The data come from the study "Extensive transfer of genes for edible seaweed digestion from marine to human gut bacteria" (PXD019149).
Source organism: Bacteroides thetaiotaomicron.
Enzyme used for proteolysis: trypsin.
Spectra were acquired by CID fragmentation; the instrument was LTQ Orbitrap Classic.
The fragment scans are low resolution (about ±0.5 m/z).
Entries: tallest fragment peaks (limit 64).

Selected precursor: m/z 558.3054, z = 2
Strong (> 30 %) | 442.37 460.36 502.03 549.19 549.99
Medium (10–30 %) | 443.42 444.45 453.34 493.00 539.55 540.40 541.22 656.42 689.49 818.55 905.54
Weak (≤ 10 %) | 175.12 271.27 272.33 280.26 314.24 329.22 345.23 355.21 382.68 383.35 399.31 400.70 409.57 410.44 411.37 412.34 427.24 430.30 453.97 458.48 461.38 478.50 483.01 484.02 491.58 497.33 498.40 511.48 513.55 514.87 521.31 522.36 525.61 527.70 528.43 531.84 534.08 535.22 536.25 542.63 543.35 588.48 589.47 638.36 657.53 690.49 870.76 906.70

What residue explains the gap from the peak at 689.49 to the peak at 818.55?
The spacing comes out at 129.06. That corresponds to glutamate (E), residue mass 129.04.

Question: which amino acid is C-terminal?
Arginine, R.

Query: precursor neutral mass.
That works out to 1114.596 Da: (m/z − 1.00728) × 2.

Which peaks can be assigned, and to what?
{"y1": 175.12, "b3-H2O": 280.26, "a4": 399.31, "b4": 427.24, "y8-H2O++": 444.45, "y8++": 453.34, "y4": 460.36, "y4 iso1": 461.38, "y9-H2O++": 493.00, "y9++": 502.03, "b5": 528.43, "p-H2O++": 549.19, "y5": 588.48, "y5 iso1": 589.47, "b6-H2O": 638.36, "b6": 656.42, "b6 iso1": 657.53, "y6": 689.49, "y6 iso1": 690.49, "y7": 818.55, "y8": 905.54, "y8 iso1": 906.70}

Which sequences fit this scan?
#1 LPSETKPSTR: 99%